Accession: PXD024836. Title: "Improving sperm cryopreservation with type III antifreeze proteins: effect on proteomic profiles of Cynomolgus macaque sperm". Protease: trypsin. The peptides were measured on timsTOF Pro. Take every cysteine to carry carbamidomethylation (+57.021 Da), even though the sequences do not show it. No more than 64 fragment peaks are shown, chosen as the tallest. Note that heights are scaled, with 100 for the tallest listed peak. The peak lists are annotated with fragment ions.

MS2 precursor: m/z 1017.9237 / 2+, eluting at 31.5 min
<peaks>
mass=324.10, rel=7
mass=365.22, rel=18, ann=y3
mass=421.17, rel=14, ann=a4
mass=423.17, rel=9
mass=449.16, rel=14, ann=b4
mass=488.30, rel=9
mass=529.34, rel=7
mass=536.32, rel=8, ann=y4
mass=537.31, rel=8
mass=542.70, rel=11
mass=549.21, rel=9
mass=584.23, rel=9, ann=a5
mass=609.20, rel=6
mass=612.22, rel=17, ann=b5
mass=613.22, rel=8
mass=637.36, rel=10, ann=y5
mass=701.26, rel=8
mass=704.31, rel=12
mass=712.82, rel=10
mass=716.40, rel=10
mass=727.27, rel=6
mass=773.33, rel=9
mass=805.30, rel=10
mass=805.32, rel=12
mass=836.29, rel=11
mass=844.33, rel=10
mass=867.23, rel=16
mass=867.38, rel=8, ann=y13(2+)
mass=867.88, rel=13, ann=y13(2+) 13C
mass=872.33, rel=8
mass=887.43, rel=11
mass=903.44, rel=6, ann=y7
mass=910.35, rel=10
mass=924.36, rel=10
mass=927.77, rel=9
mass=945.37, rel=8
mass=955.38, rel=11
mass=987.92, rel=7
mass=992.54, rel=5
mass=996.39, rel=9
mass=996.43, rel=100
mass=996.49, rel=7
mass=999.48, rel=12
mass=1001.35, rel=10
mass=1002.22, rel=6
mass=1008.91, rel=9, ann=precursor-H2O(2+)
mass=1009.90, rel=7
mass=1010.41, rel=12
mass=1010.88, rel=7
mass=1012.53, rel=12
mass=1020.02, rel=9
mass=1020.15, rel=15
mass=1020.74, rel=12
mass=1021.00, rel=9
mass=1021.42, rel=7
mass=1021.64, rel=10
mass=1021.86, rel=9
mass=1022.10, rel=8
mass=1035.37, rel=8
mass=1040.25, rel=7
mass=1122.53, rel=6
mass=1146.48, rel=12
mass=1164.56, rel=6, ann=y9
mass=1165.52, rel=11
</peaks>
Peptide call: GEDFYCVTCHETK[+43.0058]FAK (40%)